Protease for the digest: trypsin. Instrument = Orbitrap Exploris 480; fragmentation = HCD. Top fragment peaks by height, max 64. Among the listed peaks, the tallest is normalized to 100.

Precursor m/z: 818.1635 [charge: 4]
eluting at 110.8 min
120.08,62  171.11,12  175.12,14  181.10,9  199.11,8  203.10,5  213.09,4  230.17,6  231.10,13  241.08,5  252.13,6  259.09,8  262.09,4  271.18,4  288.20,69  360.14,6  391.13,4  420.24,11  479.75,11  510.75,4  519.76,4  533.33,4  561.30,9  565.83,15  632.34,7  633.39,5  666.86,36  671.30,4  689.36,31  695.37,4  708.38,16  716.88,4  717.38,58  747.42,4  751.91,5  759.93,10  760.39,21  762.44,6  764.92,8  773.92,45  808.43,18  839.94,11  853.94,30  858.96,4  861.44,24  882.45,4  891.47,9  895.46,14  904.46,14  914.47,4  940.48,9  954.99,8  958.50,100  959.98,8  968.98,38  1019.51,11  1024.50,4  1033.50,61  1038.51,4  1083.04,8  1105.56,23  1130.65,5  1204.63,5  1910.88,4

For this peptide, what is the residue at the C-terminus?
R, arginine.

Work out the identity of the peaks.
175.12 [y1]; 288.20 [y2]; 561.30 [y5]; 632.34 [y6]; 689.36 [y7]; 760.39 [y8]; 861.44 [y9]; 958.50 [y10]; 479.75 [y10 2+]; 1105.56 [y11]; 1204.63 [y12]; 420.24 [b1]; 533.33 [b2]; 1130.65 [b7]; 565.83 [b7 2+]; 666.86 [b9 2+]; 717.38 [b10 2+]; 773.92 [b11 2+]; 853.94 [b12 2+]; 904.46 [b13 2+]; 968.98 [b14 2+]; 1033.50 [b15 2+]; 1083.04 [b16 2+]; 271.18 [y2-NH3]; 940.48 [y10-H2O]; 708.38 [b10-H2O 2+]; 764.92 [b11-H2O 2+]; 895.46 [b13-H2O 2+]; 959.98 [b14-H2O 2+]; 1024.50 [b15-H2O 2+]; 171.11 [PT-CO internal]; 181.10 [PT-H2O internal]; 199.11 [PT internal]; 203.10 [TE-CO internal]; 213.09 [TE-H2O internal]; 231.10 [TE internal]; 241.08 [EE-H2O internal]; 259.09 [EE internal]; 262.09 [C(+57.02)T internal]; 360.14 [TEE internal]; 391.13 [C(+57.02)TE internal]; 120.08 [F immonium]

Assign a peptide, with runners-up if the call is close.
(+304.21)-DLLNRVDSDTLC(+57.02)TEEVFPTAGAGTDLR, probability 0.99

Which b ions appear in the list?
b1, b2, b7, b9, b10, b11, b12, b13, b14, b15 and b16.